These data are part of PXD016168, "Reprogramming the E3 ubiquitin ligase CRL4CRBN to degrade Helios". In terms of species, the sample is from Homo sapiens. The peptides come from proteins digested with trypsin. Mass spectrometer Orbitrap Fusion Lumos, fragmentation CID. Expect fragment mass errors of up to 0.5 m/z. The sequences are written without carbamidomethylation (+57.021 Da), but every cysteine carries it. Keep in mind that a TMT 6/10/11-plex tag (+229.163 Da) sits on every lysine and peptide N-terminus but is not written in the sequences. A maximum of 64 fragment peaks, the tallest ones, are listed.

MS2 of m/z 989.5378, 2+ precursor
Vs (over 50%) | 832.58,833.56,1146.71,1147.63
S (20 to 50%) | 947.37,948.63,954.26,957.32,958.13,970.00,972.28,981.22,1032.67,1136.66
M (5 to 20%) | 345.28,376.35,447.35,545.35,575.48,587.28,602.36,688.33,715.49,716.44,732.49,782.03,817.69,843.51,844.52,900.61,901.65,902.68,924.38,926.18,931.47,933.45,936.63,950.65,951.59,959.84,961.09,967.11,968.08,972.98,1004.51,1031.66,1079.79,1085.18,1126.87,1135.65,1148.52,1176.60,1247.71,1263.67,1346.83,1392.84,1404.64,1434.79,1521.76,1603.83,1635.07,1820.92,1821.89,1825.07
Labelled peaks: 345.28: b_1, 376.35: y_1, 447.35: y_2, 545.35: b_3, 575.48: y_3, 602.36: b_4, 715.49: b_5, 817.69: y_14++, 832.58: y_6, 843.51: b_6, 844.52: b_6 isotope, 900.61: b_7, 1031.66: b_8, 1135.65: y_9, 1146.71: b_9, 1263.67: y_10
Peptide call: DLSGLQGMN[Deamidated]GSIQAK
Probability correct: 0.99
Calculated monoisotopic mass: 1977.0607 Da
Precursor mass error: +0.2 ppm
Share of listed intensity explained: 31%
From protein: 1-phosphatidylinositol 3-phosphate 5-kinase (PIKFYVE, Q9Y2I7)
Position in protein: 1109-1123
Taxon: Homo sapiens
Measured neutral mass: 1977.061 Da
Residues whose order the peaks leave open: L2-S3, G10-I12